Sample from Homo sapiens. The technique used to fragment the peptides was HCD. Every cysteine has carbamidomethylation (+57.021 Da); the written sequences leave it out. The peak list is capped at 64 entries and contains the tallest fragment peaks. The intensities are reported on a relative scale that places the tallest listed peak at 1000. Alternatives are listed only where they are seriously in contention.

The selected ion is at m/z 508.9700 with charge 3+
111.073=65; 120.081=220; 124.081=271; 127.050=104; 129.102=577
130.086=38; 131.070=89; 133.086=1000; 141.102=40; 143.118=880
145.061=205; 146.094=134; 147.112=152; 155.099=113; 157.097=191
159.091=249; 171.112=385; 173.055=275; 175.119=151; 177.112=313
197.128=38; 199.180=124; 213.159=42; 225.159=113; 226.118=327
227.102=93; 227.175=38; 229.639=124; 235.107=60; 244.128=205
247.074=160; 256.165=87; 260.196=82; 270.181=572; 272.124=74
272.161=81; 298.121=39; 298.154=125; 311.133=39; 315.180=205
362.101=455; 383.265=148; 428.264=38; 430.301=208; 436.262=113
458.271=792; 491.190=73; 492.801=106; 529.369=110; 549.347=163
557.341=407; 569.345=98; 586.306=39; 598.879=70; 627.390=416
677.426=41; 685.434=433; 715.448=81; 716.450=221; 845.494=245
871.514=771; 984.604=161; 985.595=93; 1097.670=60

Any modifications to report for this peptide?
Yes, namely deamidation on N1.

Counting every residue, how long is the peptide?
The peptide is 14 residues long.

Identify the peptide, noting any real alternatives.
1) N(+0.98)GVGVLIWKVPVSR [secure, 99%]

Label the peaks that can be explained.
145.061 is a2 | 159.091 is Imm-W | 173.055 is b2 | 175.119 is y1 | 229.639 is y4²⁺ | 244.128 is a3 | 256.165 is internal-VGV | 270.181 is internal-GVL | 272.124 is b3 | 311.133 is b4-H2O | 383.265 is internal-GVLI | 428.264 is internal-IWK | 436.262 is y7²⁺ | 458.271 is y4 | 492.801 is y8²⁺ | 549.347 is y9²⁺ | 557.341 is y5 | 598.879 is y10²⁺ | 627.390 is y11²⁺ | 685.434 is y6 | 871.514 is y7 | 984.604 is y8

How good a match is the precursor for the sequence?
By calculation the m/z is 508.9681, which means an error of +3.8 ppm.

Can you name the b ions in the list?
b2 and b3.

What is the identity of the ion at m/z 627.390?
The peak at m/z 627.390 is y11²⁺: the last 11 residues (GVLIWKVPVSR), charge 2+.